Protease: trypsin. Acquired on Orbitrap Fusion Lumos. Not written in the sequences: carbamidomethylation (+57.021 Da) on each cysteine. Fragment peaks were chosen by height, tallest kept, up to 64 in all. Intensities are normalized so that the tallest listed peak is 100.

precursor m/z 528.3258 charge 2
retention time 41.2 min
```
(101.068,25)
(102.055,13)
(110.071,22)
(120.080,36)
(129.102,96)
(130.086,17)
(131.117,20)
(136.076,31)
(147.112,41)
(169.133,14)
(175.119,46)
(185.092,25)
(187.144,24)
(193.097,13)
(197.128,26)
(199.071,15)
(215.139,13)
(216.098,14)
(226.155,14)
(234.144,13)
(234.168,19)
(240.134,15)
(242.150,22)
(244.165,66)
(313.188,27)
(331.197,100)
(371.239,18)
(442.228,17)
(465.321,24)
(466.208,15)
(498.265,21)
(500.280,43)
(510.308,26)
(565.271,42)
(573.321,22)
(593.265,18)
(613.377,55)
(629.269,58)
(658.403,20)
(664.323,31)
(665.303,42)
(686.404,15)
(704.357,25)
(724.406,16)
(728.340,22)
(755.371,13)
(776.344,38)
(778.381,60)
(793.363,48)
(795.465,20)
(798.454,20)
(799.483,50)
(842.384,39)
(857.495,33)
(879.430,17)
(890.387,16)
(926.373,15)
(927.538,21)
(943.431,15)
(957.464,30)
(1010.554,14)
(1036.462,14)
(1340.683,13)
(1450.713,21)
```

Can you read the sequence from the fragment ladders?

From precursor m/z 528.3258 and charge 2+, the neutral mass comes to 1054.637 Da.

y ions in order from the C-terminus, measured from water plus a proton (19.018):
y1 147.112: +128.094 = K
y2 234.144: +87.032 = S
y3 331.197: +97.053 = P
y5 573.321: +242.124 = a gap, perhaps E + L/I, or K + N
y6 686.404: +113.083 = L/I
y7 799.483: +113.079 = L/I
y8 927.538: +128.055 = Q
From the last y ion to the intact peptide (MH+): 128.11 = K

Result: KQLL(242.124 Da)PSK, incomplete where a mass is shown. I and L are not distinguished.

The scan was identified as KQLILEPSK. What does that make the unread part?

The gap of 242.124 is LE, calculated 242.127.
Peptide mass: 1054.639 Da (calculated).

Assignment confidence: 0.99
Peak labels: 102.055 imm(E); 129.102 y1-H2O; 130.086 y1-NH3; 147.112 y1; 234.144 y2; 240.134 b2-NH3; 313.188 y3-H2O; 331.197 y3; 442.228 y4-H2O; 465.321 b4-H2O; 573.321 y5; 686.404 y6; 799.483 y7; 927.538 y8